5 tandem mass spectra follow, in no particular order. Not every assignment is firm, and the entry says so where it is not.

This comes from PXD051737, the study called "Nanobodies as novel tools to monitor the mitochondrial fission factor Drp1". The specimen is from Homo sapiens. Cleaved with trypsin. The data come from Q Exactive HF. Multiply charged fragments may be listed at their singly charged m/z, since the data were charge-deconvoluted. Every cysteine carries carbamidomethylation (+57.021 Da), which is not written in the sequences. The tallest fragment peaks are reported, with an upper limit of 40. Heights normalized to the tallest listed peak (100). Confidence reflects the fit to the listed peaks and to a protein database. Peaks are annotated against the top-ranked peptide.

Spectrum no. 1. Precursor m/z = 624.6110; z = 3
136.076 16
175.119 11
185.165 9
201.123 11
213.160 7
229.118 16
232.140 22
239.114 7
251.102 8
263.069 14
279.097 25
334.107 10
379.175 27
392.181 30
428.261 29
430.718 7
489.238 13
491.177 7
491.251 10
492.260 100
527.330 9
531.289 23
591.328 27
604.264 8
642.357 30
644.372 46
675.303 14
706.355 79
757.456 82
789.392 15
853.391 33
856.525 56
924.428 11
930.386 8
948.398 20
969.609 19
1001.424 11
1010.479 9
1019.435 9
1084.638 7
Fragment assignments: 175.12 is y1 +R, 232.14 is y2 +G, 853.39 is y7, 924.43 is y8 +A, 229.12 is b2 +LD, 489.24 is b4 +LM[Oxidation], 604.26 is b5 +D, 675.30 is b6 +A, 948.40 is b9 +GTD, 1019.44 is b10 +A, 930.39 is b9-18, 1001.42 is b10-18, 201.12 is a2, 334.11 is int(M[Oxidation]DA), 491.18 is int(DLM[Oxidation]D)
Peptide: LDLM[Oxidation]DAGTDAMDVLM[Dioxidation]GR
Assignment confidence: toss-up, 55%
Could also be: LDLM[Oxidation]DAGTDAM[Dioxidation]DVLMGR (long shot, 25%); LDLMDAGTDAM[Dioxidation]DVLM[Oxidation]GR (long shot, 10%)
Source protein: Dynamin-1-like protein (DNM1L, O00429)

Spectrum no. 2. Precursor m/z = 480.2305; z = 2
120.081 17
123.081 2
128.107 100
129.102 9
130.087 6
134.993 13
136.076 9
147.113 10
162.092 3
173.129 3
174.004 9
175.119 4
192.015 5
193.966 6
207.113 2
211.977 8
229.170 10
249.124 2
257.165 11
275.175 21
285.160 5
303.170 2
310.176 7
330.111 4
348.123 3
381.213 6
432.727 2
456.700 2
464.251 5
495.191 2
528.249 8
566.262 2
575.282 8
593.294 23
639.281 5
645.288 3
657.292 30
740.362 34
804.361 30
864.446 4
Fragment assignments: 147.11 is y1 +K, 310.18 is y2 +Y, 381.21 is y3 +A, 528.25 is y4 +M[Oxidation], 657.29 is y5 +E, 804.36 is y6 +F, 303.17 is b2 +[Acetyl]-LF, 129.10 is y1-18, 130.09 is y1-17, 464.25 is y4-64, 593.29 is y5-64, 639.28 is y5-18, 740.36 is y6-64, 285.16 is b2-18, 128.11 is a1, 275.18 is a2, 330.11 is int(EM[Oxidation]A-18), 348.12 is int(EM[Oxidation]A), 495.19 is int(FEM[Oxidation]A), 120.08 is imm(F), 136.08 is imm(Y)
Peptide: [Acetyl]-LFEM[Oxidation]AYK
Assignment confidence: very likely, 85%
Matched intensity: 77%; Source protein: Stress-70 protein, mitochondrial (HSPA9, P38646)

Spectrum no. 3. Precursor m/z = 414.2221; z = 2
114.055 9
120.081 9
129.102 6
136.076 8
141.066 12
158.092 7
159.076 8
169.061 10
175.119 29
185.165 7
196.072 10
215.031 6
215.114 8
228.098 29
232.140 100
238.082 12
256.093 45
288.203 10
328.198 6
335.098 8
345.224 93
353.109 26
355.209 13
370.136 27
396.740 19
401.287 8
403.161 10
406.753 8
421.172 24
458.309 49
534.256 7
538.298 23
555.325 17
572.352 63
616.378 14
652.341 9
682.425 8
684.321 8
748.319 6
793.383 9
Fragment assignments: 175.12 is y1 +R, 232.14 is y2 +G, 345.22 is y3 +L, 458.31 is y4 +L, 572.35 is y5 +N, 256.09 is b2 +[Delta:H(2)C(2)]-DN, 370.14 is b3 +N, 158.09 is y1-17, 215.11 is y2-17, 328.20 is y3-17, 555.33 is y5-17, 238.08 is b2-18, 353.11 is b3-17, 114.06 is a1, 228.10 is a2
Peptide: [Delta:H(2)C(2)]-DNNLLGR
Assignment confidence: very likely, 85%
Matched intensity: 67%

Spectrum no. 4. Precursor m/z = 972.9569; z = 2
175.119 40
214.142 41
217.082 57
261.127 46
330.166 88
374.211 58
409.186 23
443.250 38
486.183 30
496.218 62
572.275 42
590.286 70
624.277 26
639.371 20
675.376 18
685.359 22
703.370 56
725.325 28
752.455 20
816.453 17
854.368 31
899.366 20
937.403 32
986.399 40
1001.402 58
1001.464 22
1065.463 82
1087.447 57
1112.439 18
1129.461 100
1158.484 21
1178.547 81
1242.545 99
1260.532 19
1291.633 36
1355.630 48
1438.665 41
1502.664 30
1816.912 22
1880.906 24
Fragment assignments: 175.12 is y1 +R, 1001.40 is y8, 1129.46 is y9 +Q, 1242.55 is y10 +I, 1355.63 is y11 +I, 1502.66 is y12 +M[Oxidation], 217.08 is b2 +SE, 330.17 is b3 +L, 443.25 is b4 +L, 590.29 is b5 +M[Oxidation], 703.37 is b6 +I, 816.45 is b7 +I, 1112.44 is y9-17, 1438.67 is y12-64, 572.28 is b5-18, 639.37 is b6-64, 685.36 is b6-18, 752.46 is b7-64, 675.38 is a6, 261.13 is int(LM[Oxidation]), 374.21 is int(LLM[Oxidation])
Peptide: SELLM[Oxidation]IIQM[Dioxidation]ETQSSMR
Assignment confidence: toss-up, 60%
Could also be: SELLM[Oxidation]IIQMETQSSM[Dioxidation]R (long shot, 25%)
Source protein: Importin-5 (IPO5, O00410)

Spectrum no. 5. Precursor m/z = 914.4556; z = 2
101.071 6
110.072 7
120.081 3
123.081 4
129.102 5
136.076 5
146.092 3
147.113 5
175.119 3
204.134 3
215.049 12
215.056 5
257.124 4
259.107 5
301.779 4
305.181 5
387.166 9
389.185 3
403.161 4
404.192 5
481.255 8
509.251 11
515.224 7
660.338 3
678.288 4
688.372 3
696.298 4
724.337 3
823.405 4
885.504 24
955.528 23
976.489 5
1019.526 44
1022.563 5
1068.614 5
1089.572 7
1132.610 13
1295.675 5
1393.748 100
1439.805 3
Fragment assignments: 147.11 is y1 +K, 724.34 is y6, 823.41 is y7 +V, 1019.53 is y9 +PV, 1132.61 is y10 +L, 1295.68 is y11 +Y, 696.30 is b5, 129.10 is y1-18, 660.34 is y6-64, 955.53 is y9-64, 1068.61 is y10-64, 259.11 is b2-18, 387.17 is b3-18, 515.22 is b4-18, 678.29 is b5-18, 404.19 is int(FQQ), 101.07 is imm(Q), 120.08 is imm(F), 136.08 is imm(Y)
Peptide: EFQQYLPVVM[Oxidation]GPLM[Dioxidation]K
Assignment confidence: long shot, 35%